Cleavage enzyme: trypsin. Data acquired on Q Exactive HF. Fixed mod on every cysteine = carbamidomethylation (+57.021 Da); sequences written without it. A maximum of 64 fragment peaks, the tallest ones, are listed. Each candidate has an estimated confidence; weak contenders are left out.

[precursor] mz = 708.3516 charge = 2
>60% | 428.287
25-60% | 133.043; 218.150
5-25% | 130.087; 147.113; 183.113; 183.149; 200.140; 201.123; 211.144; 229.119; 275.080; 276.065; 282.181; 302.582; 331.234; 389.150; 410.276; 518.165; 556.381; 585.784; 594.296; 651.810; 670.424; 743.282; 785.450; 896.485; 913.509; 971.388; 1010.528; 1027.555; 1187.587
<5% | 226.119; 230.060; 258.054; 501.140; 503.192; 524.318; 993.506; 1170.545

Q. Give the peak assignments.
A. 428.287 = y4, 218.150 = y2, 133.043 = imm. C(cam), 785.450 = y7, 147.113 = y1, 670.424 = y6, 130.087 = y1-NH3, 229.119 = b2, 1027.555 = y9, 276.065 = int DC, 594.296 = y10^2, 201.123 = a2, 389.150 = b3, 585.784 = y10-NH3^2, 896.485 = y8-NH3, 651.810 = y11^2, 410.276 = y4-H2O, 331.234 = y3, 282.181 = int PLA, 1010.528 = y9-NH3, 211.144 = int PL, 183.149 = int PL-CO, 200.140 = y2-H2O, 518.165 = int DCNQ, 275.080 = int CN, 913.509 = y8, 971.388 = b8-NH3, 556.381 = y5, 1187.587 = y10, 503.192 = b4

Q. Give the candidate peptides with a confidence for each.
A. LDCNQDNKPLAK
Match probability: 0.99

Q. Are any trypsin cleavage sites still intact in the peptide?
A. No.

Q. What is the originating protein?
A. Thioredoxin domain-containing protein (KK1_018768, A0A151TAU5), residues 134 to 145.

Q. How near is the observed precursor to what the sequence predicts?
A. The calculated value is m/z 708.3510, and the resulting error is +0.8 ppm.

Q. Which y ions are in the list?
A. y1, y2, y3, y4, y5, y6, y7, y8, y9, y10 and y11.